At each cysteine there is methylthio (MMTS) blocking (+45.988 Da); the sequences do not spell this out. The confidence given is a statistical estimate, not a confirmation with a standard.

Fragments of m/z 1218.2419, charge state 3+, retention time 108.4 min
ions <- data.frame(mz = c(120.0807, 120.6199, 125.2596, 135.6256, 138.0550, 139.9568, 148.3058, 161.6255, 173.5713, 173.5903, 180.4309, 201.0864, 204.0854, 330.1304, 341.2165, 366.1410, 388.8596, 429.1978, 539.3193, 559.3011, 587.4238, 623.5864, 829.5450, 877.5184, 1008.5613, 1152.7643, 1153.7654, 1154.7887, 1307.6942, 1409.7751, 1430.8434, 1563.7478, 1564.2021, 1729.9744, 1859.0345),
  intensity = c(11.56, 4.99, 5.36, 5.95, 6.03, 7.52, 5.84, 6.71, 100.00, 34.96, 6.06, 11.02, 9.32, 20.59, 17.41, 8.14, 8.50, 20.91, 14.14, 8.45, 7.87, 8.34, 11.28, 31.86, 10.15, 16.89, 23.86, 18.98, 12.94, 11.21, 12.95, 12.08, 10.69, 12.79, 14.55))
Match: AEEVVPPAMYQFSQYVCQQTGLEMPQLPTPPK (confidence 0.90)
PTMs: only the fixed ones; Monoisotopic mass: 3651.7122 Da; Share of listed intensity explained: 28%; Bonds covered: 8 of 31; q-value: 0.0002; Protein match: MICOS complex subunit MIC13 (Micos13, Q8R404); Protein's organism: Mus musculus; Order not shown by the fragments: A1-E2, V5-T20, G21-E23, P25-L27, P28-T29, P30-K32
Peak labels: {"120.0807": "F immonium", "201.0864": "b2", "330.1304": "b3", "341.2165": "y3", "429.1978": "b4", "539.3193": "y5", "877.5184": "y8", "1008.5613": "y9", "1307.6942": "y12"}

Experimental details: The sample was taken from Mus musculus. Sample details: material: lacrimal gland; strain: NOR/LtJ (NOD-derived); health: Sjögren's disease model (dry eye); time: 38 weeks of age; extract: urea lysate, S-Trap tryptic digest. enzyme=trypsin. The fragmentation method was HCD, and the measurements were made on Orbitrap Fusion ETD.